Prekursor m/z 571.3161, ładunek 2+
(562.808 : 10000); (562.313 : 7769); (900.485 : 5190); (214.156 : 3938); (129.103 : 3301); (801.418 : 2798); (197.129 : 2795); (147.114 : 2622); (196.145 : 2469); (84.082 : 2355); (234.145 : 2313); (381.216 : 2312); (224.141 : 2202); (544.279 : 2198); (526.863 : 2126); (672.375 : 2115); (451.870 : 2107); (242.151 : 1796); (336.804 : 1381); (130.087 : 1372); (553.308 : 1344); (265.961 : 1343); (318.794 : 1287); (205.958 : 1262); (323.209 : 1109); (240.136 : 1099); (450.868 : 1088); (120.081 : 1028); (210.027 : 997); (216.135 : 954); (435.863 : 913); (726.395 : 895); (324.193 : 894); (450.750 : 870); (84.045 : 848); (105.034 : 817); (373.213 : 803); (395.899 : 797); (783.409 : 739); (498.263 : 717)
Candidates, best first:
- QLVEKYFSK	near certain
Mods: none
Chemical formula: C54H84N12O15
Calculated monoisotopic mass: 1140.6179 Da
Mass error: -0.2 ppm
Intensity explained: 72%
Backbone bonds with an ion: 7 of 8
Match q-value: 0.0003
Residues the ladder does not order: Q1-L2
Fragment assignments: 84.045 Imm-E-H2O | 84.082 Imm-K-NH3 | 120.081 Imm-F | 129.103 y1-H2O | 130.087 y1-NH3 | 147.114 y1 | 214.156 a2 | 216.135 y2-H2O | 224.141 b2-H2O | 234.145 y2 | 242.151 b2 | 323.209 b3-H2O | 324.193 b3-NH3 | 381.216 y3 | 450.750 y7++ | 498.263 b8++ | 544.279 y4 | 562.313 p-H2O++ | 562.808 p-NH3++ | 672.375 y5 | 783.409 y6-H2O | 801.418 y6 | 900.485 y7

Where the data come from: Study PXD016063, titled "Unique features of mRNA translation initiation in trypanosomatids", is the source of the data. The study's record names Leishmania tarentolae and Trypanosoma cruzi strain CL Brener. Proteins precipitated with ammonium acetate in methanol, trypsin digested, analysed by nanoLC-MS/MS on a Q Exactive Plus with EASY-nLC 1000. The proteins were cleaved with trypsin.